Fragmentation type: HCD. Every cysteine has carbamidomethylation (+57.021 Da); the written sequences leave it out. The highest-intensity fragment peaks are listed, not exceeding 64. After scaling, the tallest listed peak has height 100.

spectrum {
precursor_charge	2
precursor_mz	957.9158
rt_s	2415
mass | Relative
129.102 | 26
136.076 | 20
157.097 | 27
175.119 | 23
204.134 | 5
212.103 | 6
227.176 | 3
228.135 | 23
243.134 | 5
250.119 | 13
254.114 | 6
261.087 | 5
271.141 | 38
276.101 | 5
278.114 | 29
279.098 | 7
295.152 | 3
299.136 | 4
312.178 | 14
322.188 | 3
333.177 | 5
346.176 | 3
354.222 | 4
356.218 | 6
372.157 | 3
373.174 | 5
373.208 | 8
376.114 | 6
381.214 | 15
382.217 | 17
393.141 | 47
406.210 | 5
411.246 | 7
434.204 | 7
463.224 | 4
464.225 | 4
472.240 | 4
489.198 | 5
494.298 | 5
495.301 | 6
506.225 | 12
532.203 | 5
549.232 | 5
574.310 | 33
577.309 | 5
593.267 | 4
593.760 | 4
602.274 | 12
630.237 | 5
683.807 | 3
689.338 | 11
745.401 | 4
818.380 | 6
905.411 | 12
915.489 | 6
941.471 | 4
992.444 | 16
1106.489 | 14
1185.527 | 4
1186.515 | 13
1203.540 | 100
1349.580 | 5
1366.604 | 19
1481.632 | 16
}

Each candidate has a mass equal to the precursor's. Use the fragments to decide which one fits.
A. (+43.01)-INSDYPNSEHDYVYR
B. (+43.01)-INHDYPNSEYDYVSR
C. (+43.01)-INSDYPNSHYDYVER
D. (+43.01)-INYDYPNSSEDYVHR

(+43.01)-INYDYPNSSEDYVHR, choice D.

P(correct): 99%
Fragment matches: {"y1": 175.119, "y2": 312.178, "y3": 411.246, "y4": 574.310, "y5": 689.338, "y6": 818.380, "y7": 905.411, "y8": 992.444, "y9": 1106.489, "y10": 1203.540, "y10 2+": 602.274, "y11": 1366.604, "y11 2+": 683.807, "y12": 1481.632, "b1": 157.097, "b2": 271.141, "b3": 434.204, "b4": 549.232, "y2-NH3": 295.152, "y10-H2O": 1185.527, "y10-NH3": 1186.515, "y10-H2O 2+": 593.267, "y10-NH3 2+": 593.760, "y11-NH3": 1349.580, "b2-NH3": 254.114, "b4-NH3": 532.203, "a1": 129.102, "a3": 406.210, "int(PN)": 212.103, "int(NY-CO)": 250.119, "int(NY)": 278.114, "int(YD)": 279.098, "int(PNS)": 299.136, "int(NYD)": 393.141, "int(PNSSED)": 630.237, "immonium Y": 136.076}